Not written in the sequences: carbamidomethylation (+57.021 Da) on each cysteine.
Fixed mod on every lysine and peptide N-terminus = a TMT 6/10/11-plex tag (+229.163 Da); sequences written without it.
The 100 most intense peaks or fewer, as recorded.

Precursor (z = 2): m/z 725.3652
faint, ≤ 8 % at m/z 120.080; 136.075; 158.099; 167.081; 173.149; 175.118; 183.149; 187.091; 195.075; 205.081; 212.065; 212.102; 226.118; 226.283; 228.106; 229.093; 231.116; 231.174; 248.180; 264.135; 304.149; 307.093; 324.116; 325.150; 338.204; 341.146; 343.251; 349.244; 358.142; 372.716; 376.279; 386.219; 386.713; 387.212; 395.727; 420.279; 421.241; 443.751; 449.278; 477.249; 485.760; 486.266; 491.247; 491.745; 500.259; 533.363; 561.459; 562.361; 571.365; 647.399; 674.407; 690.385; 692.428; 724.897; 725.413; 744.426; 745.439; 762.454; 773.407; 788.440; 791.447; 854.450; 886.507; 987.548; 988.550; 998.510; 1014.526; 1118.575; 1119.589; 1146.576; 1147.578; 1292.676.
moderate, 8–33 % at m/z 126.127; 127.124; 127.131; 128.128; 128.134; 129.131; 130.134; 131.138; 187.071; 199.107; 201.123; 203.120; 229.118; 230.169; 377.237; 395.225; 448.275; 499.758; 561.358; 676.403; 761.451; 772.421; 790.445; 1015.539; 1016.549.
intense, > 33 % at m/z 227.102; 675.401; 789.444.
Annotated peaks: 120.080 immonium F, 126.127 reporter ion, 127.124 reporter ion, 127.131 reporter ion, 128.128 reporter ion, 128.134 reporter ion, 129.131 reporter ion, 130.134 reporter ion, 131.138 reporter ion, 187.071 y2-H2O, 199.107 internal PE-CO, 201.123 internal VE-CO, 203.120 internal MV-CO, 205.081 y2, 212.102 internal NP, 227.102 internal PE, 228.106 internal PE isotope, 229.093 internal NN, 229.118 internal VE, 230.169 cleaved tag, 231.116 internal MV, 231.174 cleaved tag isotope, 304.149 y3, 341.146 internal NPE, 349.244 a1, 358.142 internal PEM, 377.237 b1, 420.279 a2, 448.275 b2, 449.278 b2 isotope, 533.363 a3, 561.358 b3, 562.361 b3 isotope, 675.401 b4, 676.403 b4 isotope, 761.451 a5, 762.454 a5 isotope, 772.421 b5-NH3, 789.444 b5, 790.445 b5 isotope, 791.447 b5 2nd isotope, 987.548 a7, 988.550 a7 isotope, 998.510 b7-NH3, 1015.539 b7, 1016.549 b7 isotope, 1146.576 b8, 1147.578 b8 isotope
Best candidate: FALNNPEMVEG, 99%
Calculated mass: 1448.7173 Da
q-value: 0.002
Protein: Protein NDRG1 (NDRG1, Q92597)
Location: 149-159
Order not fixed by the main ion series: P6-E7, E10-G11

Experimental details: Sample from Homo sapiens. Conditions of this sample: strain: SaOS-2; material: osteosarcoma cells; tmt mix: MST4 overexpression and empty vector control, three replicates each. The proteins underwent trypsin digestion. Instrument: Orbitrap Fusion; fragmentation: HCD.